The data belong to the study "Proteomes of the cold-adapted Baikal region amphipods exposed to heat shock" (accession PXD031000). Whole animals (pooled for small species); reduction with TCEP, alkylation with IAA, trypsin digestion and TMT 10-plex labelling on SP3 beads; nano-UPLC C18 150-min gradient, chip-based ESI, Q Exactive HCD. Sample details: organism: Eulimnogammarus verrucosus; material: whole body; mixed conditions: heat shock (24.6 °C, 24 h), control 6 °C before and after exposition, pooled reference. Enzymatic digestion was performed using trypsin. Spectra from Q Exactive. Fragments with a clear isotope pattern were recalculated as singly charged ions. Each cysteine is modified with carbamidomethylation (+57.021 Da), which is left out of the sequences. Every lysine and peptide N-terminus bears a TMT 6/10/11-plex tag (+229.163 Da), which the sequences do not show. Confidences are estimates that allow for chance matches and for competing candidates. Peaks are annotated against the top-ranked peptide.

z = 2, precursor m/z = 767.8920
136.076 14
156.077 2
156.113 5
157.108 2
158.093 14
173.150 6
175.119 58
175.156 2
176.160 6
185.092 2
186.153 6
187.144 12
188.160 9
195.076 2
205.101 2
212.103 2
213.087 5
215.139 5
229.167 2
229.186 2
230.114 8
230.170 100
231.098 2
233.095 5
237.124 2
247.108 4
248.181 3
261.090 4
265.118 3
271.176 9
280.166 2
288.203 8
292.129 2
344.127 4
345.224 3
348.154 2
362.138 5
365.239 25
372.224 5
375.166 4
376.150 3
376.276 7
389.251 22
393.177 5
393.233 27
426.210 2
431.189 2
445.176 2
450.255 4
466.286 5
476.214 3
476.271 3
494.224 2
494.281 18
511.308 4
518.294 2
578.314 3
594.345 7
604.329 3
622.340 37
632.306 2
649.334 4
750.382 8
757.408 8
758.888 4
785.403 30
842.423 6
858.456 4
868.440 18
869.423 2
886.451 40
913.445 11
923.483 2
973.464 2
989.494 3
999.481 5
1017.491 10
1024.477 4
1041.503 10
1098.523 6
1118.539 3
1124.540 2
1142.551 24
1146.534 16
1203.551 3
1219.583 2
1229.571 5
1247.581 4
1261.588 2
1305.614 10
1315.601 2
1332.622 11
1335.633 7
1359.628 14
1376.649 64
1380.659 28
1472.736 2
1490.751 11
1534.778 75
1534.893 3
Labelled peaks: 175.119: y1, 288.203: y2, 389.251: y3, 518.294: y4, 649.334: y5, 750.382: y6, 913.445: y7, 1041.503: y8, 1142.551: y9, 393.233: b1, 494.281: b2, 622.340: b3, 785.403: b4, 886.451: b5, 1017.491: b6, 1146.534: b7, 1247.581: b8, 157.108: y1-18, 158.093: y1-17, 271.176: y2-17, 372.224: y3-17, 632.306: y5-17, 1024.477: y8-17, 1124.540: y9-18, 476.271: b2-18, 604.329: b3-18, 868.440: b5-18, 869.423: b5-17, 999.481: b6-18, 1229.571: b8-18, 365.239: a1, 466.286: a2, 594.345: a3, 757.408: a4, 858.456: a5, 989.494: a6, 1118.539: a7, 1219.583: a8, 758.888: precursor-18(2+), 1534.778: precursor, 187.144: internal TL-28, 205.101: internal TM-28, 212.103: internal TQ-18, 213.087: internal ET-18, 215.139: internal TL, 230.114: internal TQ, 231.098: internal ET, 233.095: internal TM, 237.124: internal YT-28, 247.108: internal YT-18, 261.090: internal ME, 265.118: internal YT, 292.129: internal QY, 344.127: internal TME-18, 362.138: internal TME, 375.166: internal TQY-18, 393.177: internal TQY, 494.224: internal TQYT, 136.076: imm. Y, 230.170: whole tag
Possible sequences: {"YTQYTMETLR": "confident, 99%"}
Modifications: only the fixed ones
Monoisotopic mass: 1533.7700 Da
Precursor error: -0.4 ppm
Backbone bonds with an ion: 9 of 9
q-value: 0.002
Precursor neutral mass: 1533.769 Da
Order not shown by the fragments: none